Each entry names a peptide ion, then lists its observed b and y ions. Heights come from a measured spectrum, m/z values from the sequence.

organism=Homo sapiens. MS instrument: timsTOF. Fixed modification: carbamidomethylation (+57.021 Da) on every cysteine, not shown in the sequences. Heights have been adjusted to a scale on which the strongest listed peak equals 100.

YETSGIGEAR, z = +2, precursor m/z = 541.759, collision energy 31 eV
293.11 / 65 [b2]
375.20 / 61 [y3]
432.22 / 61 [y4]
545.30 / 73 [y5]
602.33 / 100 [y6]
689.36 / 52 [y7]
790.41 / 76 [y8]
908.40 / 41 [b9]
919.45 / 34 [y9]

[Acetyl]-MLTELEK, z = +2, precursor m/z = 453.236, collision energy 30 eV
276.16 / 31 [y2]
287.14 / 42 [b2]
388.19 / 24 [b3]
389.24 / 46 [y3]
517.23 / 12 [b4]
518.28 / 19 [y4]
619.33 / 100 [y5]
630.32 / 46 [b5]
732.41 / 73 [y6]

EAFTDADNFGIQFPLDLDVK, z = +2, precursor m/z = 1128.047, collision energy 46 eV
246.18 / 68 [y2]
348.16 / 59 [b3]
361.21 / 51 [y3]
449.20 / 36 [b4]
474.29 / 53 [y4]
564.23 / 26 [b5]
589.32 / 100 [y5]
635.27 / 75 [b6]
702.40 / 90 [y6]
750.29 / 47 [b7]
799.46 / 53 [y7]
864.34 / 97 [b8]
946.52 / 47 [y8]
1011.41 / 57 [b9]
1074.58 / 34 [y9]
1181.51 / 23 [b11]
1244.69 / 30 [y11]
1309.57 / 26 [b12]
1391.76 / 42 [y12]
1456.64 / 33 [b13]
1505.80 / 55 [y13]
1620.83 / 30 [y14]

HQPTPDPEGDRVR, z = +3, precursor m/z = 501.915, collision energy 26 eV
266.12 / 66 [b2]
301.67 / 67 [y5++]
414.72 / 100 [y7++]
430.29 / 50 [y3]
520.76 / 81 [y9++]
571.28 / 41 [y10++]
619.81 / 94 [y11++]
676.30 / 80 [b6]
683.84 / 47 [y12++]
828.43 / 94 [y7]
943.46 / 26 [y8]
1141.56 / 47 [y10]

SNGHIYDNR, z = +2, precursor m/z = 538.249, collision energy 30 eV
289.16 / 100 [y2]
396.16 / 60 [b4]
404.19 / 14 [y3]
509.25 / 68 [b5]
567.25 / 89 [y4]
672.31 / 18 [b6]
680.34 / 47 [y5]
787.34 / 30 [b7]
817.40 / 32 [y6]
874.42 / 25 [y7]

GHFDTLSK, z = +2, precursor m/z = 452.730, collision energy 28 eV
234.14 / 17 [y2]
342.16 / 22 [b3]
347.23 / 18 [y3]
448.28 / 17 [y4]
457.18 / 10 [b4]
558.23 / 28 [b5]
563.30 / 25 [y5]
671.31 / 15 [b6]
710.37 / 100 [y6]
758.35 / 22 [b7]
847.43 / 12 [y7]